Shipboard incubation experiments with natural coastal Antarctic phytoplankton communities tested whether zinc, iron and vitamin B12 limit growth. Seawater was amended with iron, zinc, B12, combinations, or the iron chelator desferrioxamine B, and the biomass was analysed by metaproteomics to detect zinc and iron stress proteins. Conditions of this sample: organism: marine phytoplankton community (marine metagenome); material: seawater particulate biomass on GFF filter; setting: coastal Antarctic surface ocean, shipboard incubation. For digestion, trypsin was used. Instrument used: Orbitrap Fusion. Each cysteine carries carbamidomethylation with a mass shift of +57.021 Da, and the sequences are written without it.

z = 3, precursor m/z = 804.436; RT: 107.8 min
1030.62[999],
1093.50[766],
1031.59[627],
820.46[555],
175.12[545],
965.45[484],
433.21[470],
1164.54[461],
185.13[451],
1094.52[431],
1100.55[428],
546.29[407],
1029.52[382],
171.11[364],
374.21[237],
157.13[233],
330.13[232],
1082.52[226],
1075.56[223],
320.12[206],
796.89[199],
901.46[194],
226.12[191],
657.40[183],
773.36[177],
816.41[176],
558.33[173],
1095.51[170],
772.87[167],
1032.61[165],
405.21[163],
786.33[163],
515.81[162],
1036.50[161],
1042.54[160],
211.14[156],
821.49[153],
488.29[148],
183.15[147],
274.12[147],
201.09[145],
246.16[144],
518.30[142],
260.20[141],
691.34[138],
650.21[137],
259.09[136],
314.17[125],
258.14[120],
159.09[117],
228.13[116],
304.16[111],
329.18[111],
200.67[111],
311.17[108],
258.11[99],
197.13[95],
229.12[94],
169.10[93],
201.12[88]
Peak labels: y7 820.46 | y1 175.12 | b2 171.11 | y3 374.21 | y6 657.40 | y5 558.33 | y9^2 515.81 | b13^2 691.34 | b3 258.14
ID: AVSEM(ox)NGHILANKPLYVALAQR (90%)
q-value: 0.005